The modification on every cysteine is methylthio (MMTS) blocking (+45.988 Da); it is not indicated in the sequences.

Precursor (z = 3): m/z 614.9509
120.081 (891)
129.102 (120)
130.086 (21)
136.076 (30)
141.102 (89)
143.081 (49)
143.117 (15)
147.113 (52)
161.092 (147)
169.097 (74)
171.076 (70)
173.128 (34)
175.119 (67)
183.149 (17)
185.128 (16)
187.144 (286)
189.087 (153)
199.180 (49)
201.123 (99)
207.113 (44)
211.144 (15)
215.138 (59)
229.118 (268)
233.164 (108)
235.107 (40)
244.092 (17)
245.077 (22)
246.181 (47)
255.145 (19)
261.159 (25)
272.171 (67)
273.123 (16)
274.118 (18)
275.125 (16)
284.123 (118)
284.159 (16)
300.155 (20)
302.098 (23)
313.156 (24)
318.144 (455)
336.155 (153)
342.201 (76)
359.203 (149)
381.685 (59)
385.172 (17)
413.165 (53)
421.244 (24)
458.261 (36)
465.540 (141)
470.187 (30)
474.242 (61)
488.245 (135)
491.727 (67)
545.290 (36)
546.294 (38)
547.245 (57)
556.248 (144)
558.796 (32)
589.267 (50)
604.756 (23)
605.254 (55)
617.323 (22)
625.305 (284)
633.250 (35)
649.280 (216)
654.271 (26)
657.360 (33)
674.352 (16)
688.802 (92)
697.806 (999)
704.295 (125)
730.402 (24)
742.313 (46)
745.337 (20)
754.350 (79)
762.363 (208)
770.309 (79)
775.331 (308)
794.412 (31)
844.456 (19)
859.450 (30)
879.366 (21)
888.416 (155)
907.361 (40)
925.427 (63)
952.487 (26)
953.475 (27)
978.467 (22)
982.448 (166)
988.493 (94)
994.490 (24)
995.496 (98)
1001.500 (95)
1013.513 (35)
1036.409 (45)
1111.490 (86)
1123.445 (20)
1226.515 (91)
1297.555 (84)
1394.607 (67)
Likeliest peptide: TSFLPADEGYHHESPR (near certain, 99%)
PTMs: none
Elemental formula: C81H115N23O27
Monoisotopic mass: 1841.8333 Da
Precursor error: -1.3 ppm
Share of listed intensity explained: 66%
Bonds covered: 14 of 15
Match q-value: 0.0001
Observed mass: 1841.831 Da
Fragment matches: [(120.081, "immonium F"), (136.076, "immonium Y"), (141.102, "int PA-CO"), (161.092, "a2"), (169.097, "int PA"), (171.076, "b2-H2O"), (175.119, "y1"), (183.149, "int LP-CO"), (189.087, "b2"), (207.113, "int SF-CO"), (211.144, "int LP"), (233.164, "int FL-CO"), (235.107, "int SF"), (245.077, "int DE"), (255.145, "y2-NH3"), (261.159, "int FL"), (272.171, "y2"), (275.125, "int HH"), (284.123, "int PAD"), (302.098, "int DEG"), (313.156, "y5²⁺"), (318.144, "b3-H2O"), (336.155, "b3"), (359.203, "y3"), (381.685, "y6²⁺"), (413.165, "int PADE"), (470.187, "int PADEG"), (488.245, "y4"), (491.727, "y8²⁺"), (546.294, "b5"), (547.245, "y9-H2O²⁺"), (556.248, "y9²⁺"), (604.756, "y10-H2O²⁺"), (605.254, "y10-NH3²⁺"), (617.323, "b6"), (625.305, "y5"), (633.250, "int PADEGY"), (649.280, "y11²⁺"), (688.802, "y12-H2O²⁺"), (697.806, "y12²⁺"), (745.337, "y6-NH3"), (754.350, "y13²⁺"), (762.363, "y6"), (925.427, "y7"), (982.448, "y8"), (1111.490, "y9"), (1226.515, "y10"), (1297.555, "y11"), (1394.607, "y12")]

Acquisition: The biological source of the sample is Marchantia polymorpha. The peptides result from digestion with trypsin. The peptide ions were fragmented by HCD; the mass spectrometer was Orbitrap Exploris 480.